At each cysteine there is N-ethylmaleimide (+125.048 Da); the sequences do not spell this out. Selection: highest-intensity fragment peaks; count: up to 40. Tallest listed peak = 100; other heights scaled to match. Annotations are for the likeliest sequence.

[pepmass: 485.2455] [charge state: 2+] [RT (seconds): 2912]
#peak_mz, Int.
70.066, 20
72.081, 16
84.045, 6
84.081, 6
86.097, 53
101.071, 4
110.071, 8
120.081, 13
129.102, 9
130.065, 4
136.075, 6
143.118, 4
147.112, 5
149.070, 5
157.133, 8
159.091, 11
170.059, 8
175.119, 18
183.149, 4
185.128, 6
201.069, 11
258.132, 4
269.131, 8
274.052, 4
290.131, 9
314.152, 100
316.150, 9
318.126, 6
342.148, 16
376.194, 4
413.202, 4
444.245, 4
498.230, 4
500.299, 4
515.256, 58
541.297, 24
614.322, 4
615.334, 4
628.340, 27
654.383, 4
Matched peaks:
175.119: y1 +R
515.256: y4 +PNE
258.132: y4^2
628.340: y5 +I
342.148: b2 +CI
498.230: y4-NH3
201.069: a1
314.152: a2
70.066: immonium P
84.045: immonium E-H2O
86.097: immonium L/I
Best hit: CIIPNER - 90%
Calculated monoisotopic mass: 968.4750 Da; Error: +1.5 ppm; Backbone bonds with an ion: 3 of 6; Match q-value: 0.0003; Precursor neutral mass: 968.476 Da; Residues whose order the peaks leave open: C1-I2, P4-E6

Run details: Source organism: Rattus norvegicus. Study of how hyperglycemia affects heart sensitivity to ischemia-reperfusion. Isolated rat hearts were perfused ex vivo with normoglycemic or hyperglycemic Krebs-Henseleit buffer and submitted to ischemia-reperfusion, and cardiac mitochondria were analysed by label-free shotgun proteomics. Proteins were cut into peptides with trypsin. MS used: Q Exactive HF.